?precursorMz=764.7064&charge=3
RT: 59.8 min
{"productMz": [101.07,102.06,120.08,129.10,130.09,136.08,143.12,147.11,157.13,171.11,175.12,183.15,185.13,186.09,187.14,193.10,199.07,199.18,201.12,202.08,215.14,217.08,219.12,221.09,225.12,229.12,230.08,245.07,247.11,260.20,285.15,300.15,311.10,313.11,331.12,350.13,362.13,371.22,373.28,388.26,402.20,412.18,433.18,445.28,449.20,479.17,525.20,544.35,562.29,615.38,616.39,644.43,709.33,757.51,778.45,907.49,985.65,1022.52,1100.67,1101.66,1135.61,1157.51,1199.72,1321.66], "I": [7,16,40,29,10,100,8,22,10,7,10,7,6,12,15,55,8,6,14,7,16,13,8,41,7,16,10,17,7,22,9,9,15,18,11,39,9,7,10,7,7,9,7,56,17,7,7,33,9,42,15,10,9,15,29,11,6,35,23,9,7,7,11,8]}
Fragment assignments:
y1 147.11
y2 260.20
y3 388.26
y4 445.28
y5 544.35
y6 615.38
y7 778.45
y8 907.49
y9 1022.52
y10 1135.61
y12 1321.66
b2 221.09
b3 350.13
b4 449.20
b5 562.29
b10 1157.51
y1-H2O 129.10
y1-NH3 130.09
y3-NH3 371.22
a2 193.10
internal-AV-CO 143.12
internal-AI-CO 157.13
internal-AV 171.11
internal-AI 185.13
internal-GQ 186.09
internal-EV-CO 201.12
internal-DE-CO 217.08
internal-EV 229.12
internal-DE 245.07
internal-VGQ 285.15
internal-DAI 300.15
internal-YM(+15.99) 311.10
internal-M(+15.99)VDA 433.18
internal-DEYA 479.17
internal-YM(+15.99)VD 525.20
Q immonium 101.07
E immonium 102.06
Y immonium 136.08
Suggested sequence: GYEVLYM(+15.99)VDAIDEYAVGQLK
Probability correct: 99%
Modifications: oxidation on M7; Monoisotopic mass: 2291.1032 Da; Precursor error: -2.5 ppm; Explained intensity: 72%; Residues the ladder does not order: G1-Y2, Y6-V8, D9-A10

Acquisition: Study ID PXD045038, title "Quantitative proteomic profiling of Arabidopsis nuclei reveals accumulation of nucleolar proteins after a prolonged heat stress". organism=Arabidopsis thaliana. Recorded for this sample: strain: Col-0; material: seedling nuclei; time: 15-day-old seedlings; medium: MS medium with 1% sucrose; extract: nuclear protein extract. Proteolytic enzyme: trypsin. Acquisition was done on Q Exactive Plus.